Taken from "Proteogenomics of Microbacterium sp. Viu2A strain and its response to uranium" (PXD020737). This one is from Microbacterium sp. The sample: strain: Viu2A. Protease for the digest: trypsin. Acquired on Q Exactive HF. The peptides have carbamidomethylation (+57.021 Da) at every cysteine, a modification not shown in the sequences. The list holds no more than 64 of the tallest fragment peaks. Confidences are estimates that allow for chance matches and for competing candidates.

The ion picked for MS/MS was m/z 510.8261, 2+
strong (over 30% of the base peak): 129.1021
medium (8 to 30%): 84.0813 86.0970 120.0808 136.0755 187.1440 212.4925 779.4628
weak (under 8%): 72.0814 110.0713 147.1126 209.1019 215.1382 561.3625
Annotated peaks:
  72.0814 immonium V
  84.0813 immonium K-NH3
  86.0970 immonium L/I
  120.0808 immonium F
  129.1021 y1-H2O
  147.1126 y1
  561.3625 y5
  779.4628 y7
Suggested sequence: IKAFTLTVK
Estimated confidence: highly likely, 90%
Mods: none; Calculated mass: 1019.6379 Da; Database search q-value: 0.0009; Order not shown by the fragments: I1-K2, A3-F4, T5-V8